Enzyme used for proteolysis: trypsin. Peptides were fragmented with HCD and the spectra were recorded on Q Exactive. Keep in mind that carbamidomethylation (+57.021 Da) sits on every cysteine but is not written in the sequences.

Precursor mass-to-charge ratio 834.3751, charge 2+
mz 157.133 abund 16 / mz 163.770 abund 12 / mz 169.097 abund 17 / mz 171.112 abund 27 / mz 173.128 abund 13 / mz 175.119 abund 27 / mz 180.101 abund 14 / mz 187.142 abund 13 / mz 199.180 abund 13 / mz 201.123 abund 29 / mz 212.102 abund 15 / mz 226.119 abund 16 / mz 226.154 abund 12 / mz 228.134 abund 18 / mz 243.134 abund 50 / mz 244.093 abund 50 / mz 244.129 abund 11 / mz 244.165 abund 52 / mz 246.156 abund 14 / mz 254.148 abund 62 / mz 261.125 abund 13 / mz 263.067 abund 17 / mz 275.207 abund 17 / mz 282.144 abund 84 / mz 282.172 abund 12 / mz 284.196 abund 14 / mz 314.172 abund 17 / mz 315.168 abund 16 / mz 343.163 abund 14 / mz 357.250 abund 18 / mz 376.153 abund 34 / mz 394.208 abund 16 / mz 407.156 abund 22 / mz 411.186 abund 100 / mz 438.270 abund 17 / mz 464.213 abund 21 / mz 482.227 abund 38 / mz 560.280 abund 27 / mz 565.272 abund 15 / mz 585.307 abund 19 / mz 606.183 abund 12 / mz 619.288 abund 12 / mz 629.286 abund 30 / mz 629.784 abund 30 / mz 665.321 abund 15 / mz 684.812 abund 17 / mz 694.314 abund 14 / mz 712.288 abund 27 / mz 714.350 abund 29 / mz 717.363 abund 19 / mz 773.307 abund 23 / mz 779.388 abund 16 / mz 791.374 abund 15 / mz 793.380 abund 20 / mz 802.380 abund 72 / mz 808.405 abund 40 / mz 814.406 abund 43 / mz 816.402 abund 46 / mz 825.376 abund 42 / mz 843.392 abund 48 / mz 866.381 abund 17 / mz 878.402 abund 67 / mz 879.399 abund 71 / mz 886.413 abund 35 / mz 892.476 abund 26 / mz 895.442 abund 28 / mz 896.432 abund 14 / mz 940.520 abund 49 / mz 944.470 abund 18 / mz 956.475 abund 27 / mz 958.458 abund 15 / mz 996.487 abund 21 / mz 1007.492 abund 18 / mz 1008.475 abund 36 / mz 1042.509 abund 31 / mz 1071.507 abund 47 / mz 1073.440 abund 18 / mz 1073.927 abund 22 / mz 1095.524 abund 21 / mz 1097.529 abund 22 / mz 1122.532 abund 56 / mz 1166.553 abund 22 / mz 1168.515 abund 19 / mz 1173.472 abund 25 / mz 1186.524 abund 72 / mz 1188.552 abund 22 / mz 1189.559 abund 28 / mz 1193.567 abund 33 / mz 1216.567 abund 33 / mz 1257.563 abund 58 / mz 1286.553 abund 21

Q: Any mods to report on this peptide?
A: Yes, specifically cyclisation to pyroglutamate on the N-terminus and oxidation on M11.

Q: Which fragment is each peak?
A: b4 at 411.19, b3 at 282.14, precursor-CH4SO(2+) at 802.38, y9 at 1186.52, a3 at 254.15, y10 at 1257.56, y9-CH4SO at 1122.53, y6 at 843.39, y8 at 1071.51, b8 at 825.38, b5 at 482.23, y10-CH4SO at 1193.57, y10(2+) iso1 at 629.78, y10(2+) at 629.29, y5 at 714.35, y7 at 956.48, b7 at 712.29, y7-CH4SO at 892.48, b5-H2O at 464.21, y9-H2O at 1168.52, y4 at 585.31, y2 at 275.21, y3 at 438.27, LEA internal at 314.17, y11-H2O(2+) at 684.81, y6-CH4SO at 779.39

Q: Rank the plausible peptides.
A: [-17.0265]-QGLEADDLEEM[+15.9949]YKK, probability 99%

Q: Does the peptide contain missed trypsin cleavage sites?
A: The chain stayed uncut after K13, which makes 1.